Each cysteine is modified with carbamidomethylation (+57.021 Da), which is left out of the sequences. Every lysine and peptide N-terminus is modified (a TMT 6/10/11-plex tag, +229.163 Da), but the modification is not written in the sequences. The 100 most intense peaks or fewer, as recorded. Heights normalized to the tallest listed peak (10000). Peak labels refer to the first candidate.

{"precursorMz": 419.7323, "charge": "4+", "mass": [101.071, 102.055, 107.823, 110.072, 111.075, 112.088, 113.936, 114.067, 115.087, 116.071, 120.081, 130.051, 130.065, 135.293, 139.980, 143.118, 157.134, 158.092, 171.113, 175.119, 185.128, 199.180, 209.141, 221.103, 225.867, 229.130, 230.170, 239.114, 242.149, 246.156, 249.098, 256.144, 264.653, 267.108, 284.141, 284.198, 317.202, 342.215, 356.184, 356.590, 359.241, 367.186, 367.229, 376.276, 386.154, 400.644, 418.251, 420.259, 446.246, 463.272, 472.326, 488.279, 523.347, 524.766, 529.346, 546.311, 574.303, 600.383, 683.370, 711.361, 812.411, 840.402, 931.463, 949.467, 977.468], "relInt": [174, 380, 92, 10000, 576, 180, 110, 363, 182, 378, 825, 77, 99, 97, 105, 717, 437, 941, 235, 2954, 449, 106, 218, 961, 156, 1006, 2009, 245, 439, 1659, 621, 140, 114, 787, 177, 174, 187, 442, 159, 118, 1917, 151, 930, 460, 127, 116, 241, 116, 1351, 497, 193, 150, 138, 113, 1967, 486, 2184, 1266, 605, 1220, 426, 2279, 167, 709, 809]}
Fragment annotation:
ion	m/z
Q immonium	101.071
E immonium	102.055
H immonium	110.072
H immonium isotope	111.075
R-NH3 immonium	112.088
internal-VA-CO	143.118
internal-LA-CO	157.134
y1-NH3	158.092
internal-VA	171.113
y1	175.119
internal-LA	185.128
y2-NH3	229.130
whole tag	230.170
internal-HE-CO	239.114
internal-AGL	242.149
y2	246.156
internal-HE-H2O	249.098
internal-HE	267.108
internal-GLL	284.198
b1	317.202
y3-NH3	342.215
b4(2+)	356.184
y3	359.241
b2	446.246
y4	472.326
y5	529.346
a3	546.311
b3	574.303
y6	600.383
a4	683.370
b4	711.361
a5	812.411
b5	840.402
a6	949.467
b6	977.468
Candidates:
  SEQHEHVAGLLAR [99%]
Formula: C69[13C]4H119N22[15N]O22; Calculated monoisotopic mass: 1674.9005 Da; Error: -0.2 ppm; Matched intensity: 84%; Bond coverage: 12 of 12; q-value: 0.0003; Taxon: Homo sapiens; Measured neutral mass: 1674.900 Da

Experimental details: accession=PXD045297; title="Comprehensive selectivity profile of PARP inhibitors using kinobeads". Derived from Homo sapiens. Experimental condition: material: lysate mix of HEK293, K-562, HepG2 cells and placenta; method: kinobeads pull-down, TMT labelled. Cleavage enzyme: trypsin.